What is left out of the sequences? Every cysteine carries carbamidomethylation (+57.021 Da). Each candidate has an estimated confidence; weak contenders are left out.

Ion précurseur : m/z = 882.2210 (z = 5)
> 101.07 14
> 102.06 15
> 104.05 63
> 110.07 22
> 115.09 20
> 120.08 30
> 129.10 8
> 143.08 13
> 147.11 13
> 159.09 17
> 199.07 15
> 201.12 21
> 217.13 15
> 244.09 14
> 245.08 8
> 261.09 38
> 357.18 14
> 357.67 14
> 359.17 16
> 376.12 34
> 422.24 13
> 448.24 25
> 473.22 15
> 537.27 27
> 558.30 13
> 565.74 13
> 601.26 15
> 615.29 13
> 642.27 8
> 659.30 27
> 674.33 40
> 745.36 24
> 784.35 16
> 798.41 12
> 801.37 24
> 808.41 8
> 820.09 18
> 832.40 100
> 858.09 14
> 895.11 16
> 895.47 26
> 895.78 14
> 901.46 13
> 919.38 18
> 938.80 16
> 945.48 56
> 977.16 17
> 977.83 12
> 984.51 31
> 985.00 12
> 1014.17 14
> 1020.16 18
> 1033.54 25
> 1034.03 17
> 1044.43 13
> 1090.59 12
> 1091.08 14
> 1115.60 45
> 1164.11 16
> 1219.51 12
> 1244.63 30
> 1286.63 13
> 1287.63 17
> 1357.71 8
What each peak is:
  101.07 Q immonium
  102.06 E immonium
  104.05 M immonium
  110.07 H immonium
  115.09 a2
  120.08 F immonium
  129.10 y1-18
  143.08 b2
  147.11 y1
  159.09 W immonium
  201.12 internal-IS
  244.09 internal-QD
  245.08 internal-ED
  261.09 internal-ME
  357.18 internal-DLQ
  359.17 internal-PFN
  376.12 internal-MED
  422.24 y3
  473.22 internal-TIEE
  537.27 y4
  558.30 y10(2+)
  615.29 b6
  659.30 internal-PFNNW
  674.33 y5
  745.36 y6
  784.35 b7-17
  801.37 b7
  808.41 y14(2+)
  832.40 y7
  858.09 y22(3+)
  945.48 y8
  1033.54 y18(2+)
  1044.43 b9-17
  1115.60 y10
  1219.51 b11
  1244.63 y11
  1286.63 y22(2+)
  1357.71 y12
Peptide candidates: {"AAPFNNWMESAMEDLQDMFIVHTIEEIEGLISAHDQFK": "good"}
Formula: C196H292N48O62S3
Monoisotopic mass: 4406.0334 Da
Mass error: +8.0 ppm
Cleavages seen: 17 of 37
Source protein: Alpha-actinin-4 (ACTN4, O43707)
Residues: 537-574

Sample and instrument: The sample originates from Homo sapiens. Sample conditions: material: cell line; strain: OVCA433. The protein sample was treated with trypsin for digestion. The spectra were recorded with HCD fragmentation.